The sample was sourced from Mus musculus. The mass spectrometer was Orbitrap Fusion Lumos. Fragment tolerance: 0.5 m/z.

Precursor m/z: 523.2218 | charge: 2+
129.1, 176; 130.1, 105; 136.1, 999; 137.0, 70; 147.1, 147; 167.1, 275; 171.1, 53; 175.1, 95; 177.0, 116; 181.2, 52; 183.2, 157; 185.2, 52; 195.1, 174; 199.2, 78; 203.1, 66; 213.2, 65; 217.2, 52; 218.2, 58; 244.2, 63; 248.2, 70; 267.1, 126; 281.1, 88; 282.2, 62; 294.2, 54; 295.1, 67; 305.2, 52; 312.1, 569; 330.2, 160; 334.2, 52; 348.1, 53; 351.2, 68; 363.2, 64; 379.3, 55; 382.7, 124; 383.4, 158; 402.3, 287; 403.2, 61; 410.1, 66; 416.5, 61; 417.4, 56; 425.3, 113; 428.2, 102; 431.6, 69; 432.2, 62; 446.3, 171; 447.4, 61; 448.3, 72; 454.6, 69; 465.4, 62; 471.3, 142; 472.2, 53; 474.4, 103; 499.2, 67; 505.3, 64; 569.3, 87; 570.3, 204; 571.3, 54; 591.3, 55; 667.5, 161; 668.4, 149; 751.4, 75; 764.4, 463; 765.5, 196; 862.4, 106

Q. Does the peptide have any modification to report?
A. Yes, this peptide carries phosphorylation on S2 and phosphorylation on S5.

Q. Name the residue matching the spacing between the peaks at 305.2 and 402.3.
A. The spacing comes out at 97.1. That corresponds to proline (P), residue mass 97.1.

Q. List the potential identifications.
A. LS[Phospho]PVS[Phospho]PSAK
Match probability: 99%
Not ruled out: none

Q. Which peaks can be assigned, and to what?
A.
y1-H2O: 129.1
y1: 147.1
b2-H3PO4: 183.2
y2: 218.2
b2: 281.1
y3: 305.2
b4-H3PO4: 379.3
y7++: 383.4
y4: 402.3
y4 13C: 403.2
y5-H3PO4: 471.3
y5-H3PO4 13C: 472.2
prec-H3PO4++: 474.4
y5: 569.3
y6-H3PO4: 570.3
y6-H3PO4 13C: 571.3
y7-H3PO4: 667.5

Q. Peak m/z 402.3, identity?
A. Ion y4 is the peak at m/z 402.3: the last 4 residues (PSAK), charge 1+.

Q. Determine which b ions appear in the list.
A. b2.

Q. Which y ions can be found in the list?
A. y1, y2, y3, y4, y5 and y7.